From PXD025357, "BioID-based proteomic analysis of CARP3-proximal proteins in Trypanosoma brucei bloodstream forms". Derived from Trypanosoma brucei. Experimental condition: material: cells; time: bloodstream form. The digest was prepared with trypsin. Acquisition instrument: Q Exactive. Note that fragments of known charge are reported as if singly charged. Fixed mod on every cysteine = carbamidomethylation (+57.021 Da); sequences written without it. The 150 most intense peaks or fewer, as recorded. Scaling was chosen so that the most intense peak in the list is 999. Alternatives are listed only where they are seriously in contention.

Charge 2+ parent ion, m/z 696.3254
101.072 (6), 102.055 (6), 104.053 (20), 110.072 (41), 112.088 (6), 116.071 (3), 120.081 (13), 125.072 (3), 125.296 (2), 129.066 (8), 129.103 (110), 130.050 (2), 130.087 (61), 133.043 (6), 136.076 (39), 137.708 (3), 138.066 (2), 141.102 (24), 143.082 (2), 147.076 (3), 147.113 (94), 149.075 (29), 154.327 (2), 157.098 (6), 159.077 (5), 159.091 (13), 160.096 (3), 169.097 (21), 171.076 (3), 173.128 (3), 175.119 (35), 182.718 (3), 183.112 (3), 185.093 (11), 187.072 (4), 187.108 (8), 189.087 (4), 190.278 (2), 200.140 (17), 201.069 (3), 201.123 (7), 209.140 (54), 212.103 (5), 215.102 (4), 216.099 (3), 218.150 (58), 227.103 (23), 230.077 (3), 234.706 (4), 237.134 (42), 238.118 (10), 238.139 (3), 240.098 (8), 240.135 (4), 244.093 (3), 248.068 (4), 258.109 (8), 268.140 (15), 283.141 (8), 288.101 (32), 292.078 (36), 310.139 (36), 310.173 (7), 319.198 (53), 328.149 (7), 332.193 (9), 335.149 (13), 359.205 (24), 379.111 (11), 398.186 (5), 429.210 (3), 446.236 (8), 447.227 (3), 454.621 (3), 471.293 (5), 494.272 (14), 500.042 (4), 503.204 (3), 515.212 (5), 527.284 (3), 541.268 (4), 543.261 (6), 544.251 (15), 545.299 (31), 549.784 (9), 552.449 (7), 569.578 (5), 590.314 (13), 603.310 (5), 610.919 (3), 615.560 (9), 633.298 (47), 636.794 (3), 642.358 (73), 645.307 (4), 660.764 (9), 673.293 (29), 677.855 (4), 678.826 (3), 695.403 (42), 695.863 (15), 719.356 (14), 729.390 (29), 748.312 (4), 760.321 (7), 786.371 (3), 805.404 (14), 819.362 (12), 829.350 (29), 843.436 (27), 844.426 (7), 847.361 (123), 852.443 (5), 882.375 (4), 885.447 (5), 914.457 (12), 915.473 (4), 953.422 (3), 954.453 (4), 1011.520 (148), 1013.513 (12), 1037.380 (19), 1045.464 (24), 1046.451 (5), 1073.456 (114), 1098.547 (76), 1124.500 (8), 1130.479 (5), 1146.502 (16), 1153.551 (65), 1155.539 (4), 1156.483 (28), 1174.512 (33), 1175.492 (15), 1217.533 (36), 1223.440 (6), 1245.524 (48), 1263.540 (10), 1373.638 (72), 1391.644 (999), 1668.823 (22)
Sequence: [Gln->pyro-Glu]-QRFEESSPETAK
How sure: firm
Lower-ranked matches: none
Elemental formula: C59H90N16O23
Share of listed intensity explained: 57%
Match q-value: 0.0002
Protein match: Autophagocytosis associated protein, putative (25N14.320, Q586I8)
Stretches of unproven order: Q1-R2, F3-E4, P8-E9
What each peak is: Imm-Q at 101.072, Imm-E at 102.055, Imm-R-NH3 at 112.088, Imm-F at 120.081, y1-H2O at 129.103, y1-NH3 at 130.087, y1 at 147.113, y2-H2O at 200.140, y2-NH3 at 201.123, y2 at 218.150, b2 at 268.140, internal PET-H2O at 310.139, y3 at 319.198, internal PET at 328.149, b3-NH3 at 398.186, y5-H2O at 527.284, b4 at 544.251, y5 at 545.299, b5 at 673.293, y7 at 719.356, b6 at 760.321, a7 at 819.362, b7-H2O at 829.350, b7 at 847.361, a9 at 1045.464, b9 at 1073.456, y10 at 1124.500, a10 at 1146.502, b10-H2O at 1156.483, b10 at 1174.512, b11 at 1245.524, parent at 1391.644